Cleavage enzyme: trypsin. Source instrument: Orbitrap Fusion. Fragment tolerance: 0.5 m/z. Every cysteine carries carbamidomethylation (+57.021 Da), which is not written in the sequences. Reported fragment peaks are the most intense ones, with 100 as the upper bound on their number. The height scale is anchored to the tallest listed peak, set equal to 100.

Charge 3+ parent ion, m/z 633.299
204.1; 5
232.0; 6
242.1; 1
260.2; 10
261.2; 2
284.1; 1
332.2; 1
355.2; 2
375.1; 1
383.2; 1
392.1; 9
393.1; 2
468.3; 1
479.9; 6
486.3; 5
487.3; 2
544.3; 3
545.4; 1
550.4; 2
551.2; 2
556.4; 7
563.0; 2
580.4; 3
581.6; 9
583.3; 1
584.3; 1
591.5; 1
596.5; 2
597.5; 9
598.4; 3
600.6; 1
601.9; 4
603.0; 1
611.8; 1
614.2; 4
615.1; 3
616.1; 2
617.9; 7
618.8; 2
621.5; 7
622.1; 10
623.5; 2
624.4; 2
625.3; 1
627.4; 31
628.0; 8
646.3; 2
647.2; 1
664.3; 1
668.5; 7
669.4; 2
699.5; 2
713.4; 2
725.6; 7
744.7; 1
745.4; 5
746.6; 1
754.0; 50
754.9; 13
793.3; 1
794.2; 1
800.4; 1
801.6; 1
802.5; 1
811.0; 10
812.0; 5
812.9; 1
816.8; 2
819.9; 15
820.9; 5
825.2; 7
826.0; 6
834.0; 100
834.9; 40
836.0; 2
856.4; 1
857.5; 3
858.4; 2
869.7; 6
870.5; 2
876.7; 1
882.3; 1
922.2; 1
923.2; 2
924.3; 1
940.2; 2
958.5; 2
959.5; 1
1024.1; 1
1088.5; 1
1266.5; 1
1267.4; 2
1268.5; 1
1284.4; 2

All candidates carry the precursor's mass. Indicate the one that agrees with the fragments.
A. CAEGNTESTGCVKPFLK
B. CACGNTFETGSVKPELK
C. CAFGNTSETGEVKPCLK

CACGNTFETGSVKPELK, labeled B. The b and y ion matches total 9 for A, 25 for B and 10 for C.

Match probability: 0.99
Assignments: y15++ (834.0), y14++ (754.0), precursor-H2O+++ (627.4), b15++ (819.9), y2 (260.2), b15-H2O++ or b7 (811.0), b3 (392.1), y15+++ (556.4), y11++ (617.9), y12++ (668.5), y13++ (725.6), y9++ (479.9), y16++ (869.7), b2 (232.0), a2 (204.1), y4 (486.3), y5 (614.2), y8 (857.5), y10++ (544.3), b8-NH3 (923.2), b5 (563.0), y9 (958.5), b3 isotope (393.1), y4 isotope (487.3), y8 isotope (858.4), b8-NH3 isotope (924.3), y9 isotope (959.5)